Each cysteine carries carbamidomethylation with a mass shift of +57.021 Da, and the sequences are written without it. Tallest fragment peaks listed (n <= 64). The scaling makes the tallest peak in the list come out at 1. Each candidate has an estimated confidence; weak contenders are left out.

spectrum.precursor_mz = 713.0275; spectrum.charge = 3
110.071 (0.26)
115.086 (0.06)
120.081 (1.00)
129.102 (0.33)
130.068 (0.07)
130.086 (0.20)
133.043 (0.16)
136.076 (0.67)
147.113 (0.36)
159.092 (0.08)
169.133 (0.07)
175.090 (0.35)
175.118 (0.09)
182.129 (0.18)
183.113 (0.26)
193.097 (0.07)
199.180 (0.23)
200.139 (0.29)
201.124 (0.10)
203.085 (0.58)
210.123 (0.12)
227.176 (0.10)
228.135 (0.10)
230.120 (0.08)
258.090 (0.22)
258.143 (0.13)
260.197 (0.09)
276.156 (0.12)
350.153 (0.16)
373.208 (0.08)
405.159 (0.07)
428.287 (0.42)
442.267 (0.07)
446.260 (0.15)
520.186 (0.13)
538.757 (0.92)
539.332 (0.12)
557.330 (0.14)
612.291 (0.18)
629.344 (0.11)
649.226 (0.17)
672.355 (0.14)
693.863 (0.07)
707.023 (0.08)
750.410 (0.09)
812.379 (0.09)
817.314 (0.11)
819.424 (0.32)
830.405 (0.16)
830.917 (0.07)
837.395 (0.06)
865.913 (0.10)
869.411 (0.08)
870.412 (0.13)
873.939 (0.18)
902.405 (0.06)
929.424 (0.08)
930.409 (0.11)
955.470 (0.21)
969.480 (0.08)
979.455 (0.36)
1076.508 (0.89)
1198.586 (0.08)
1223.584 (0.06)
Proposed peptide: QVYSCLEGLREQLDGLEK [probable]
PTMs: only the fixed ones
Molecular formula: C91H149N25O32S
Intensity explained: 28%
Bonds covered: 8 of 17
Source protein: Mitochondrial potassium channel (Ccdc51, Q3URS9)
Protein positions: 307-324
Organism: Mus musculus
Assigned peaks:
147.113 → y1
276.156 → y2
446.260 → y4
629.344 → y11++
693.863 → y12++
750.410 → y13++
873.939 → y15++
955.470 → y16++
228.135 → b2
129.102 → y1-H2O
130.086 → y1-NH3
258.143 → y2-H2O
130.068 → y2-NH3++
210.123 → b2-H2O
837.395 → b14-H2O++
865.913 → b15-H2O++
200.139 → a2
707.023 → precursor-H2O+++
133.043 → C(cam) immonium
136.076 → Y immonium

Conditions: Sample source (organism): Mus musculus. Proteins were subjected to digestion with trypsin. Mass spectrometer: Orbitrap Exploris 480. Fragmentation method: HCD.